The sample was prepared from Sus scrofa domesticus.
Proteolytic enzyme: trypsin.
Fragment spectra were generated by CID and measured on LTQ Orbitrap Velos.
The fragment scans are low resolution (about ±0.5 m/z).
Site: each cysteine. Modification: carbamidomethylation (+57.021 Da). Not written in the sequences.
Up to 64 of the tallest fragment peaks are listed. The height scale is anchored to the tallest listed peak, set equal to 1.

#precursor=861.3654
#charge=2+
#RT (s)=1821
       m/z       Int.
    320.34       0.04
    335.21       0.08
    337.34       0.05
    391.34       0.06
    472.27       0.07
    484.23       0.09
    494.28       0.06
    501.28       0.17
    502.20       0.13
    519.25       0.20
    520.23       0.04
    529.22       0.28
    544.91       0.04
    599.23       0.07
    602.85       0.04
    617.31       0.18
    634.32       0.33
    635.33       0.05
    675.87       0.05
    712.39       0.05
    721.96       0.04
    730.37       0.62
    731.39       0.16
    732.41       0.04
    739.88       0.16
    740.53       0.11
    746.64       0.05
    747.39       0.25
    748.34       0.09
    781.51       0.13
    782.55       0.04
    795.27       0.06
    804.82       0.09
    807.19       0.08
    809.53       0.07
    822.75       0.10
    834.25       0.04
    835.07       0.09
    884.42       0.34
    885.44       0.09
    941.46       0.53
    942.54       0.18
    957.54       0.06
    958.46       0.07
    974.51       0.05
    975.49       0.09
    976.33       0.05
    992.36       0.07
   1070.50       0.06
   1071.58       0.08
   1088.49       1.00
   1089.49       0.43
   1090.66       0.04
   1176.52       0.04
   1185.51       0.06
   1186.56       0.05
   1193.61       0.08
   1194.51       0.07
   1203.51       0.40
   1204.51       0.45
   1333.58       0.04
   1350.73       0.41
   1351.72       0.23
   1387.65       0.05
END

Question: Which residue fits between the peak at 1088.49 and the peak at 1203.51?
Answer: Gap 115.02: aspartate (D), residue mass 115.03.

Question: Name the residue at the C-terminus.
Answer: Arginine [R].

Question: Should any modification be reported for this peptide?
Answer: Yep: dioxidation on W9.

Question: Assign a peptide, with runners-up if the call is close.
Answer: NEKFDFGHW[+31.9898]GHCR - high, 90%

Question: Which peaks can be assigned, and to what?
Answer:
1088.49: y(8)
730.37: y(5)-NH3
941.46: y(7)
1089.49: y(8) 13C
1350.73: y(10)
1203.51: y(9)
884.42: y(6)
634.32: b(5)
529.22: y(4)
747.39: y(5)
1351.72: y(10) 13C
519.25: b(4)
617.31: b(5)-NH3
942.54: y(7) 13C
501.28: b(4)-H2O
739.88: y(11)++
731.39: y(5)-NH3 13C
781.51: b(6)
804.82: y(12)++
975.49: b(8)
885.44: y(6) 13C
748.34: y(5) 13C
335.21: y(2)
1193.61: b(9)
1194.51: b(9) 13C
958.46: b(8)-NH3
472.27: y(3)
957.54: b(8)-H2O
1070.50: y(8)-H2O
1185.51: y(9)-H2O
635.33: b(5) 13C
675.87: y(10)++
1387.65: b(11)
976.33: b(8) 13C
544.91: y(8)++
1333.58: y(10)-NH3
782.55: b(6) 13C
520.23: b(4) 13C
1176.52: b(9)-NH3